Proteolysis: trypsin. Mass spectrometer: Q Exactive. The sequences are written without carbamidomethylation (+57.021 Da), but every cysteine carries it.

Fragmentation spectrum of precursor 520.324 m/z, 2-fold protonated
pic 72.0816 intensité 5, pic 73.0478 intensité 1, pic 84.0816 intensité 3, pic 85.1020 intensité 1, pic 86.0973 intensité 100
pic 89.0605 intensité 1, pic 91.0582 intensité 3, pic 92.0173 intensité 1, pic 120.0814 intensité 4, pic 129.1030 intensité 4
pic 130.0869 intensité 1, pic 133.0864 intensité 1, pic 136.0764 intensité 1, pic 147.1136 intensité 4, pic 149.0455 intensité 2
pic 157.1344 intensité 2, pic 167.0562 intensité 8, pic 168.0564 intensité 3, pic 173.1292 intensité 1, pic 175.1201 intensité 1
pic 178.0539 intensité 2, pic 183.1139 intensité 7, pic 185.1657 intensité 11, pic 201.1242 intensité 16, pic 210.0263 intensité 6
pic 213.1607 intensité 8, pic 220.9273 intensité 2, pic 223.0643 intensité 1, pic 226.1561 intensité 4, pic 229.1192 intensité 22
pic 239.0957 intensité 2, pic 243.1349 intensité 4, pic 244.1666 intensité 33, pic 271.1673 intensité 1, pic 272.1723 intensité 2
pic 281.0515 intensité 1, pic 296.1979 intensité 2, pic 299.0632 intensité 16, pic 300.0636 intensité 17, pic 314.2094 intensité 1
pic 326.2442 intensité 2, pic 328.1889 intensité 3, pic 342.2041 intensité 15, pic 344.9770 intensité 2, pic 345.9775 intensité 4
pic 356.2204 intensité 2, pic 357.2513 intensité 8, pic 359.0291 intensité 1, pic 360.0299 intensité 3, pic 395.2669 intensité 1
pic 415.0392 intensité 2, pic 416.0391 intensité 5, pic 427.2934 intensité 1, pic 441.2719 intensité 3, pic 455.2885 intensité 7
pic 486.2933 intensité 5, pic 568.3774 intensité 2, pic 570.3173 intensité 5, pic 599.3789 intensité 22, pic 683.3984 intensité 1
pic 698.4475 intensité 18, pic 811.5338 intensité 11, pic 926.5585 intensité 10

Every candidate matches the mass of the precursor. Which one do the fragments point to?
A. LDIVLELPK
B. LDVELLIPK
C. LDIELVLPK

The answer is A. Counting the matched b and y ions gives 12 for A, 9 for B and 9 for C.

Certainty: 0.99
Fragment matches: 72.0816 [V immonium], 84.0816 [K-NH3 immonium], 86.0973 [L/I immonium], 129.1030 [y(1)-H2O], 130.0869 [y(1)-NH3], 147.1136 [y(1)], 185.1657 [internal-IV-CO], 201.1242 [a(2)], 213.1607 [internal-IV], 226.1561 [y(2)-H2O], 229.1192 [b(2)], 243.1349 [internal-LE], 244.1666 [y(2)], 314.2094 [a(3)], 326.2442 [internal-IVL], 328.1889 [internal-DIV], 342.2041 [b(3)], 356.2204 [internal-LEL], 357.2513 [y(3)], 441.2719 [b(4)], 455.2885 [internal-IVLE], 486.2933 [y(4)], 599.3789 [y(5)], 683.3984 [b(6)], 698.4475 [y(6)], 811.5338 [y(7)], 926.5585 [y(8)]